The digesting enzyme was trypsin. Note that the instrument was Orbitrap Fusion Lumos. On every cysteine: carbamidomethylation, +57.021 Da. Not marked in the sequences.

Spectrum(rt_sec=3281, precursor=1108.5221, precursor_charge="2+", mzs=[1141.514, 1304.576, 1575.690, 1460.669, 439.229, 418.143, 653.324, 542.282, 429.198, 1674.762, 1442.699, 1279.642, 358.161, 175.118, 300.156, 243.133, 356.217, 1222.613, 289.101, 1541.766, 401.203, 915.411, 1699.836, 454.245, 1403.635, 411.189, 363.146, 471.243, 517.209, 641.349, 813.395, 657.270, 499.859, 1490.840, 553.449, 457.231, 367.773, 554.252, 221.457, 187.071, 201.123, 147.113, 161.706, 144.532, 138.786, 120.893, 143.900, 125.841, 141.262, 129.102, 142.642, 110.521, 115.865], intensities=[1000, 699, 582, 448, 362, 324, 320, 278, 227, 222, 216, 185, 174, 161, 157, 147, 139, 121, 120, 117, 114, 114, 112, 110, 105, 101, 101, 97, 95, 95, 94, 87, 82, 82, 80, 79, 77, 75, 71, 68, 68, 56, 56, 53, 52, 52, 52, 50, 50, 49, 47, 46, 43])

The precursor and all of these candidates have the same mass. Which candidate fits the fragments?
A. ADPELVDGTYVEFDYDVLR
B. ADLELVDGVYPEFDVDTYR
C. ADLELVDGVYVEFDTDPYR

B, ADLELVDGVYPEFDVDTYR. Ion types: b and y; matched: 2 for A, 17 for B and 13 for C.

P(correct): 0.99
Ions assigned:
175.12 y1
187.07 b2
243.13 int. LE
300.16 b3
356.22 int. LEL
358.16 int. DLE
401.20 a4
411.19 b4-H2O
429.20 b4
439.23 y3
457.23 int. ELVD
471.24 int. DLEL
542.28 b5
554.25 y4
641.35 b6
653.32 y5
813.40 b8
915.41 y7
1141.51 y9
1304.58 y10
1403.64 y11
1460.67 y12
1575.69 y13
1674.76 y14